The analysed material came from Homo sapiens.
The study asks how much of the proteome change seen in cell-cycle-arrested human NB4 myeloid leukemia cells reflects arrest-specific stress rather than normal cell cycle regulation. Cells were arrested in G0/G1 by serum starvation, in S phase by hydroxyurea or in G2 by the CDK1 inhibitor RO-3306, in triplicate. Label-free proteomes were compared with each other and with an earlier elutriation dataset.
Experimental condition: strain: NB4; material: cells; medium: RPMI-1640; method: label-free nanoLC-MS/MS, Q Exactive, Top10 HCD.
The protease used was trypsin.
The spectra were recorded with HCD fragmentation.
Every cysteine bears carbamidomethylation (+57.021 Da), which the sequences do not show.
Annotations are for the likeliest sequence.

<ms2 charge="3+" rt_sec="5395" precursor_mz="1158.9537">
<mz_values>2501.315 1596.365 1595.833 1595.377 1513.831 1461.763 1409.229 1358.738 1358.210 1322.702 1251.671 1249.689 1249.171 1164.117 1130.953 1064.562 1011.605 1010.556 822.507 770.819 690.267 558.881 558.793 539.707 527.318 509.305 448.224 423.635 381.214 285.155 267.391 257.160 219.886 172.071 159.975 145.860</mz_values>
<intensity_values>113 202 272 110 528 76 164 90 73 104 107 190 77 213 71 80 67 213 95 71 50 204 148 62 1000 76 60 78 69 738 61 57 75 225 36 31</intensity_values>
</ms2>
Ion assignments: 172.071 b2 | 257.160 a3 | 285.155 b3 | 381.214 VPPS internal | 509.305 y5-H2O | 527.318 y5 | 822.507 y8 | 1164.117 y21^2+ | 1249.171 y23^2+ | 1322.702 y24^2+ | 1513.831 y28^2+
Call: NGIYPLTAFGLPRPQQPQQEEVTSPVVPPSVK selected as M+1 (90%)
Modified residues: none
Calculated mass: 3472.8355 Da
Bonds covered: 8 of 31
From protein: Nuclear receptor-binding protein (NRBP1, Q9UHY1)
Location: 399-430
Taxon: Homo sapiens
Neutral mass: 3473.839 Da (M+1 peak)
Residues whose order the peaks leave open: N1-G2, P5-A8, G10-L11, P12-S24, P25-V27, P28-K32